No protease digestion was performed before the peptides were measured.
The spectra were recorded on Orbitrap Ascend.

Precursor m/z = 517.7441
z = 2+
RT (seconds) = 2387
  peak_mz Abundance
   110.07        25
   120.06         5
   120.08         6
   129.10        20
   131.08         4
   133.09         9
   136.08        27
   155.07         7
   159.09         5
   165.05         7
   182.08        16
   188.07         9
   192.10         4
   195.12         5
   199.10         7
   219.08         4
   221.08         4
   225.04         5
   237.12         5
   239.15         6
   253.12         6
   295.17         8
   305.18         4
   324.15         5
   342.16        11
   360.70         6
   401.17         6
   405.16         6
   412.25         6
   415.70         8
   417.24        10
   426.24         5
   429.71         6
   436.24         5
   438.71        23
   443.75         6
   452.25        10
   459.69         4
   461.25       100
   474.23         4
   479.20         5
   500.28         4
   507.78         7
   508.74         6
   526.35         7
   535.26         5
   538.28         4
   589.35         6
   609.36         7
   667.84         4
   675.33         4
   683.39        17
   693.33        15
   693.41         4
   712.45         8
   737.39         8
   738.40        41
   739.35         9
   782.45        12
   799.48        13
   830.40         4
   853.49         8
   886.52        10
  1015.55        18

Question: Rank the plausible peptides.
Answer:
1) SAHSNPVHW (confidence 99%)

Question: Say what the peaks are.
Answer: 110.07 immonium H; 131.08 a2; 159.09 immonium W; 324.15 y2-H2O; 342.16 y2; 415.70 b8++; 429.71 y7-H2O++; 438.71 y7++; 474.23 y8++; 479.20 b5-H2O; 508.74 parent-H2O++; 538.28 y4; 675.33 b7-H2O; 693.33 b7; 739.35 y6; 830.40 b8

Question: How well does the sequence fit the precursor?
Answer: That is an error of +0.6 ppm, since the calculated m/z is 517.7438.

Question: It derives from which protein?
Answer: Multiple PDZ domain protein (MPDZ, O75970), residues 244 to 252.

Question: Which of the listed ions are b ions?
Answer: b7 and b8.

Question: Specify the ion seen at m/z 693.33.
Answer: The ion observed at m/z 693.33 is b7. It represents the first 7 residues (SAHSNPV), charge 1+.